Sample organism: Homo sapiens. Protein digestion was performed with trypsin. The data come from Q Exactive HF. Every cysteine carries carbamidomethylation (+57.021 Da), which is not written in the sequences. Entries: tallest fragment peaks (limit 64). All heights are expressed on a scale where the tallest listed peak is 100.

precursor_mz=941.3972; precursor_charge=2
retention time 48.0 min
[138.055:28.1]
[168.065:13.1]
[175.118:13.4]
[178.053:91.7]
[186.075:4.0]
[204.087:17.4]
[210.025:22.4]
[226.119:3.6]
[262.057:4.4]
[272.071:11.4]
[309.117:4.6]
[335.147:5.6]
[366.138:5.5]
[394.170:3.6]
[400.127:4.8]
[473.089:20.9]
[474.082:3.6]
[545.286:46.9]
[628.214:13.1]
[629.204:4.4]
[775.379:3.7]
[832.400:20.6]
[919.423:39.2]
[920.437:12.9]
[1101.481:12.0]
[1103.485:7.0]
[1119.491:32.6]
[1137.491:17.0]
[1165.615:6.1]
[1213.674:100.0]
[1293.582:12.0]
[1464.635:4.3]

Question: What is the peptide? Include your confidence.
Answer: ECQGNGVW[Dioxidation]SGTEPICR, high, 90%

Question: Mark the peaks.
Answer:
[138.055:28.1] ?
[168.065:13.1] ?
[175.118:13.4] y1
[178.053:91.7] ?
[186.075:4.0] ?
[204.087:17.4] ?
[210.025:22.4] ?
[226.119:3.6] ?
[262.057:4.4] ?
[272.071:11.4] b2-H2O
[309.117:4.6] ?
[335.147:5.6] y2
[366.138:5.5] ?
[394.170:3.6] ?
[400.127:4.8] b3-H2O
[473.089:20.9] ?
[474.082:3.6] ?
[545.286:46.9] y4
[628.214:13.1] b6-H2O
[629.204:4.4] b6-NH3
[775.379:3.7] y6
[832.400:20.6] y7
[919.423:39.2] y8
[920.437:12.9] ?
[1101.481:12.0] ?
[1103.485:7.0] ?
[1119.491:32.6] y9-H2O
[1137.491:17.0] y9
[1165.615:6.1] ?
[1213.674:100.0] ?
[1293.582:12.0] y11
[1464.635:4.3] y13

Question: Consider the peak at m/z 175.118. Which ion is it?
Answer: The peak at m/z 175.118 is y1: the last residue (R), charge 1+.

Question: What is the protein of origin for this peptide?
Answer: Complement C2 (C2, P06681), residues 190 to 205.

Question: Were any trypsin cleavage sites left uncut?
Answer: Zero.